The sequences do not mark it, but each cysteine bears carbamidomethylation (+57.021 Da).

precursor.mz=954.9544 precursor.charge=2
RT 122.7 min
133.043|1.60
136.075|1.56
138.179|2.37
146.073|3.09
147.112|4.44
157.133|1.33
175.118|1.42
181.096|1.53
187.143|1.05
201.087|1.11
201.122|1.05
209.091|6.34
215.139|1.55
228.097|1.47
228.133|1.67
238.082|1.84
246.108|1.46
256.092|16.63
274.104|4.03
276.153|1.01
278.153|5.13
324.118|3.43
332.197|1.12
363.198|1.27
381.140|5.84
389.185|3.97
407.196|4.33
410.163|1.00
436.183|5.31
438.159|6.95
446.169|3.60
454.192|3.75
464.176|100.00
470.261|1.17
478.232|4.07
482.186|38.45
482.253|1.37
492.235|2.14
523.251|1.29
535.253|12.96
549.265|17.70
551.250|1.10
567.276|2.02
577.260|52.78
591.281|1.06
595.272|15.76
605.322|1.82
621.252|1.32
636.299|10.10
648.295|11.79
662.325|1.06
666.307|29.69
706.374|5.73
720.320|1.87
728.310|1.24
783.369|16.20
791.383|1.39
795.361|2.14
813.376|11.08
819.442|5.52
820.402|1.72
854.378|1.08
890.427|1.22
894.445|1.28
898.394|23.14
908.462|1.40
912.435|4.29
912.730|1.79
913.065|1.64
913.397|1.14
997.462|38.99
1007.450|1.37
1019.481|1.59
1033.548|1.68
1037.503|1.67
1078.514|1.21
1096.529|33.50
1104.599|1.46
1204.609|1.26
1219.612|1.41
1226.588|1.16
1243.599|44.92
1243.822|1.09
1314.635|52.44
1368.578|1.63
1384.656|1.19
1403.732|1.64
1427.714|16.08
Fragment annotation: y1 147.11, a2 181.10, int(TI-28) 187.14, int(AE) 201.09, b2 209.09, int(TI) 215.14, int(DGT-18) 256.09, int(DGT) 274.10, y2 278.15, b3 324.12, int(IAF) 332.20, b4 381.14, y3-18 389.19, y3 407.20, a5 454.19, b5-18 464.18, y4 478.23, b5 482.19, y5 535.25, a6 567.28, b6-18 577.26, b6 595.27, y6 636.30, b7-18 648.30, b7 666.31, y7 783.37, b8-18 795.36, b8 813.38, y17-18^2 890.43, y8 898.39, b9 912.44, y9 997.46, y10-18 1078.51, y10 1096.53, y11 1243.60, y12 1314.64, y13 1427.71
Possible sequences:
- [Gln->pyro-Glu]-QPDGTIAFVVDFTGAEMK (very strong)
Molecular formula: C86H129N19O28S; Calculated monoisotopic mass: 1907.8975 Da; Precursor mass error: -1.7 ppm; Bonds covered: 16 of 17; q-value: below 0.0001; Protein match: Glucans biosynthesis protein G (mdoG, P67556); Residues: 420-437; Neutral mass: 1907.894 Da; Stretches of unproven order: Q1-P2

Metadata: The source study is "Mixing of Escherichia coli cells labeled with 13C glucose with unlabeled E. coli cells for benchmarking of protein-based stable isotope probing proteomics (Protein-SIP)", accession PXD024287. The analysed material came from Escherichia coli. The sample: strain: K-12; material: cell pellet; medium: M9 minimal medium with glucose. The enzyme used for digestion was trypsin. Instrument: Q Exactive Plus, HCD.